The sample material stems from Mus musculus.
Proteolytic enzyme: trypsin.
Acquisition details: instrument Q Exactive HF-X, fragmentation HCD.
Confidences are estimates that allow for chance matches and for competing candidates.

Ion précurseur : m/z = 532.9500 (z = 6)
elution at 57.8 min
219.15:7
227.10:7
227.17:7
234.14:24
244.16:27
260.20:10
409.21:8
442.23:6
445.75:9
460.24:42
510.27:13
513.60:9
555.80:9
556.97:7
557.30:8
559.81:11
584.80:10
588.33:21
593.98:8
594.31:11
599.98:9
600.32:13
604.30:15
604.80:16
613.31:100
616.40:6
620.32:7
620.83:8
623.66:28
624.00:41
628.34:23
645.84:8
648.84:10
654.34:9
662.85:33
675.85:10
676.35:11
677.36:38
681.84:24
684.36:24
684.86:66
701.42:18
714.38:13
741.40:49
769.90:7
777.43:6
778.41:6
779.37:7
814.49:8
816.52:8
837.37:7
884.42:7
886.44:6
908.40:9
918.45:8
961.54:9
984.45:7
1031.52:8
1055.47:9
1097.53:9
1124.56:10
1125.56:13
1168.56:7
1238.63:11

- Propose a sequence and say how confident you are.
  KDRKPLQEDDVAEIQHAEEFLIKPESK 99%

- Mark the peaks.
  b10^2+ 613.31, y4 460.24, y16^3+ isotope 624.00, b11^2+ 662.85, y16^3+ 623.66, y2 234.14, y5 588.33, y6 701.42, b10-NH3^2+ 604.80, b10-H2O^2+ 604.30, y12^2+ 714.38, y15^3+ isotope 600.32, y15^3+ 599.98, b9^2+ 555.80, b11-NH3^2+ 654.34, y14^3+ isotope 557.30, y11^2+ 645.84, b10^3+ 409.21, y7 814.49, y14^3+ 556.97, y13-NH3^2+ 769.90, b2-NH3 227.10, b11^3+ 442.23, y13^2+ 778.41